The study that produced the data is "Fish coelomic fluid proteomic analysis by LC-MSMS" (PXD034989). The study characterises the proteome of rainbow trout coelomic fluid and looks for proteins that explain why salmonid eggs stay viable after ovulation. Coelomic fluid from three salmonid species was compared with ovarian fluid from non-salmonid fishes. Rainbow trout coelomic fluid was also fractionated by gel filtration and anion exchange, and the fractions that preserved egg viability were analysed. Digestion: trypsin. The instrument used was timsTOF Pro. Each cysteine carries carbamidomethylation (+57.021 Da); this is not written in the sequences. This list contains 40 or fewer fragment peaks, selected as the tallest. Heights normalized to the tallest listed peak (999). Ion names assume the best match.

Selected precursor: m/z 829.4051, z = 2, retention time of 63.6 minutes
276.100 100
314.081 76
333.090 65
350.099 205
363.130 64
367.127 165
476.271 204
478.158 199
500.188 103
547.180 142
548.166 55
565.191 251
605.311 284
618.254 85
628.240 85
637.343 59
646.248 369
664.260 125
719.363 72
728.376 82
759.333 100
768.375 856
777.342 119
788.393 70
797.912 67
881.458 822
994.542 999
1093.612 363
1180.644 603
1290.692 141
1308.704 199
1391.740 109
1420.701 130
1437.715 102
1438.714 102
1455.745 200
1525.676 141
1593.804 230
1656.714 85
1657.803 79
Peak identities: {"y8+": 994.542, "y6+": 768.375, "y7+": 881.458, "y10+": 1180.644, "b6-H2O+": 646.248, "y9+": 1093.612, "y5+": 605.311, "b5+": 565.191, "b3+": 350.099, "y4+": 476.271, "y12+": 1455.745, "b4+": 478.158, "y11+": 1308.704, "b5-H2O+": 547.180, "y11-H2O+": 1290.692, "b6+": 664.260, "b7+": 777.342, "y12-CH4SO+": 1391.740, "y12-H2O+": 1437.715, "y12-NH3+": 1438.714, "internal M(+15.99)Q": 276.100, "b7-H2O+": 759.333, "y12++": 728.376, "p+": 1657.803, "y12-H2O++": 719.363, "internal SM(+15.99)Q": 363.130, "b5-NH3+": 548.166}
Top hit: DSM(+15.99)QSVILYESLEK
Certainty: almost certain, 99%
Runners-up: none found
PTMs: oxidation on M3; Formula: C71H116N16O27S; Calculated mass: 1656.7917 Da; Precursor mass error: +2.4 ppm; Cleavages seen: 9 of 13; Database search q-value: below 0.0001; Residues the ladder does not order: D1-S2, S11-K14